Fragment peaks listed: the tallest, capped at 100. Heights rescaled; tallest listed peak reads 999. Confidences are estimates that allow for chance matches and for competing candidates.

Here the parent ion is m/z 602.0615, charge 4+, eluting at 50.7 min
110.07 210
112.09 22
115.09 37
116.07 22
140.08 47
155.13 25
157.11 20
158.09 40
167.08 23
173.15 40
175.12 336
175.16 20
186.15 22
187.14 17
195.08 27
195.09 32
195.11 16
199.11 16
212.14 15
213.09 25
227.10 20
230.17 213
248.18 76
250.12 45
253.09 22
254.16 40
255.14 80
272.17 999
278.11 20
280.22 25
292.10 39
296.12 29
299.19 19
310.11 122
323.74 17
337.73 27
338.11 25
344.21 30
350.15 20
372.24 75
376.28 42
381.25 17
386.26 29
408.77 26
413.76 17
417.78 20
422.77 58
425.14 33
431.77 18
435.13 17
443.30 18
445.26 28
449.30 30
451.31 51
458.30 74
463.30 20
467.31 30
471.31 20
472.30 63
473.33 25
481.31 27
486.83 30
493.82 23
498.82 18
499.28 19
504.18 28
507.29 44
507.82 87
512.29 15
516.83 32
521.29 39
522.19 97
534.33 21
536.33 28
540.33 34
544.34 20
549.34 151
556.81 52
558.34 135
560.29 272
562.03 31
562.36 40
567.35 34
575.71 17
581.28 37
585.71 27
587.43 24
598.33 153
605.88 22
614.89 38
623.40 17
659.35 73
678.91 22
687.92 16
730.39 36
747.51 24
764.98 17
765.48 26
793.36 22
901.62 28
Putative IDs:
1. (tmt)-K(tmt)SS(ph)TVATLQGTPDHGDPR - medium, 70%
2. (tmt)-K(tmt)SST(ph)VATLQGTPDHGDPR - very low, 15%
3. (tmt)-K(tmt)S(ph)STVATLQGTPDHGDPR - very low, 15%
Taxon: Homo sapiens
Peaks accounted for (best match): y1 (175.12), y2 (272.17), y5 (581.28), y7 (793.36), b1 (587.43), b2^2 (337.73), b5^2 (521.29), b6^2 (556.81), y1-H2O (157.11), y1-NH3 (158.09), y2-H2O (254.16), y2-NH3 (255.14), b3-H3PO4^2 (372.24), b4-H3PO4^2 (422.77), b5-H3PO4^2 (472.30), b5-H2O^2 (512.29), b6-H3PO4^2 (507.82), b7-H3PO4^2 (558.34), b7-H2O^2 (598.33), b8-H3PO4^2 (614.89), b9-H3PO4^2 (678.91), int HG (195.09), int TP (199.11), int PD (213.09), int DH (253.09), int DHG (310.11), int PDH (350.15), int DHGD (425.14), int PDHGD (522.19), H immonium (110.07), R-NH3 immonium (112.09), tag ion (230.17)

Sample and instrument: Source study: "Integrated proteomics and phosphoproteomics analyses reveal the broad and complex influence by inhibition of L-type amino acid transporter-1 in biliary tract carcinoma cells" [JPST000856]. Sample: Homo sapiens. Sample details: strain: HuCCT1; material: biliary tract cancer cells; extract: IMAC phosphopeptide enrichment. The protease here was trypsin. The mass spectrometer used for acquisition was Q Exactive.